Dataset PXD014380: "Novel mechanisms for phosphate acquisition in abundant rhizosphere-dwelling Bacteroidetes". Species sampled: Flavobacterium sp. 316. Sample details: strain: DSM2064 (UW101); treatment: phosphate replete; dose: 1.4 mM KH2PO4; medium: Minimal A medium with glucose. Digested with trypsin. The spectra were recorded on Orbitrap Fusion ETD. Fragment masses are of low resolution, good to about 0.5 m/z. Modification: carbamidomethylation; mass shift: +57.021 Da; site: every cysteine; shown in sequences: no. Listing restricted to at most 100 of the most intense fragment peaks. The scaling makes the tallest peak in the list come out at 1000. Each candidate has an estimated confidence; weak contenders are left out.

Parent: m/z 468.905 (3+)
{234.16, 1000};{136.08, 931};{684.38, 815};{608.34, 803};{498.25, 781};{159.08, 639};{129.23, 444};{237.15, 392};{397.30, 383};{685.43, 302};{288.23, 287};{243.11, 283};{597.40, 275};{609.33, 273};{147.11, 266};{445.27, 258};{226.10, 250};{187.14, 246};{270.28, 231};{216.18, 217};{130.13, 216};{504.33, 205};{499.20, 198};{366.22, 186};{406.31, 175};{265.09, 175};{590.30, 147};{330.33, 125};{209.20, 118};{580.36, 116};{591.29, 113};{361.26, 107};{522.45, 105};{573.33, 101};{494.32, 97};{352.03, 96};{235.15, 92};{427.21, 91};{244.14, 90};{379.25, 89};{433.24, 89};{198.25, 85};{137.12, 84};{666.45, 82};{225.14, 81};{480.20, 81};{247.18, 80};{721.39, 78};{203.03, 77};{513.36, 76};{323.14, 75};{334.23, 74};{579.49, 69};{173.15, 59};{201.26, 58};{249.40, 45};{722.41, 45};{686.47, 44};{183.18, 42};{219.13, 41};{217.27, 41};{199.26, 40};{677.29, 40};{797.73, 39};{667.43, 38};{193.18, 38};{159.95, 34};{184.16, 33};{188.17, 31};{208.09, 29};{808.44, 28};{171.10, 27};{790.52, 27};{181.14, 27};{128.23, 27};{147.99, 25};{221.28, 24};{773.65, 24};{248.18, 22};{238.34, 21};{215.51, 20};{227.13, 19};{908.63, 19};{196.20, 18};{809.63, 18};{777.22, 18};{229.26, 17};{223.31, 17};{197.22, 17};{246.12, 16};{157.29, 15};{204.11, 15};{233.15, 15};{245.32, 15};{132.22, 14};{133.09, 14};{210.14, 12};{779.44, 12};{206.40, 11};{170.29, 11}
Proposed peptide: NKSDYISVTYSK - very strong
Chemical formula: C62H97N15O22; Theoretical neutral mass: 1403.6933 Da; Bond coverage: 10 of 11; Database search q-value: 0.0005; Precursor neutral mass: 1403.693 Da
Peak assignments:
- immonium Y, 136.08
- y1, 147.11
- y2-H2O, 216.18
- b2-H2O, 225.14
- b2-NH3, 226.10
- y2, 234.16
- b2, 243.11
- b3, 330.33
- b6²⁺, 361.26
- y3-H2O, 379.25
- y3, 397.30
- b4-H2O, 427.21
- b4, 445.27
- y4, 498.25
- y4 iso1, 499.20
- b5-H2O, 590.30
- y5, 597.40
- b5, 608.34
- b5 iso1, 609.33
- y6, 684.38
- y6 iso1, 685.43
- b6, 721.39
- b6 iso1, 722.41
- b7, 808.44
- b7 iso1, 809.63